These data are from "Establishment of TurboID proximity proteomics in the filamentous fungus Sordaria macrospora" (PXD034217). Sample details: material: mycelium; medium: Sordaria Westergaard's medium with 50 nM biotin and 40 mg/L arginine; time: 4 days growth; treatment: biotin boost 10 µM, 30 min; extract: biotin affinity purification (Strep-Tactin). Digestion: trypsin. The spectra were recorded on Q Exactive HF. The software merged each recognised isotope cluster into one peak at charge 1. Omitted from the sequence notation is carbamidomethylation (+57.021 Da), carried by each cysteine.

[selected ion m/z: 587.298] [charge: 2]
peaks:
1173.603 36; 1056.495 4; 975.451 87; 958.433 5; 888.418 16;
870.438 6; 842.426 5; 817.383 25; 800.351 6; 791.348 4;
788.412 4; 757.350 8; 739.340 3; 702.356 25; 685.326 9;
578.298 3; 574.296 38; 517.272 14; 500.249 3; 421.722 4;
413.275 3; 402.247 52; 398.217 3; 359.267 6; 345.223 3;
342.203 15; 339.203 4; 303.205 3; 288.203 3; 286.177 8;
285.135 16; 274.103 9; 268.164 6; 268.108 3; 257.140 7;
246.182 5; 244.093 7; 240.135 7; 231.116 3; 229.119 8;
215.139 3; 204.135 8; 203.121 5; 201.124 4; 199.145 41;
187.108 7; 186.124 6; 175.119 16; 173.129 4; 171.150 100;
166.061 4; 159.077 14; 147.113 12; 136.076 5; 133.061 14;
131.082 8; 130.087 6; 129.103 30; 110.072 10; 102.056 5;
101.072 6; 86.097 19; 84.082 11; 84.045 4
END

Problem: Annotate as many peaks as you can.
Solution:
- y1 +R, 175.119
- y2 +L, 288.203
- y3 +G, 345.223
- y4 +G, 402.247
- y5 +N(+0.98), 517.272
- y6 +G, 574.296
- y7 +Q, 702.356
- y8 +D, 817.383
- y9 +A, 888.418
- y10 +S, 975.451
- b2 +VV, 199.145
- b3 +S, 286.177
- y5-NH3, 500.249
- y7-NH3, 685.326
- y8-NH3, 800.351
- y10-NH3, 958.433
- b3-H2O, 268.164
- b4-H2O, 339.203
- a2, 171.150
- precursor-H2O 2+, 578.298
- int SA-CO, 131.082
- int SA, 159.077
- int VS, 187.108
- int DQ, 244.093
- int SAD, 274.103
- imm(Q-NH3), 84.045
- imm(L/I), 86.097
- imm(Q), 101.072

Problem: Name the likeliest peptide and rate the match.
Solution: VVSADQGN(+0.98)GGLR, very strong, 99%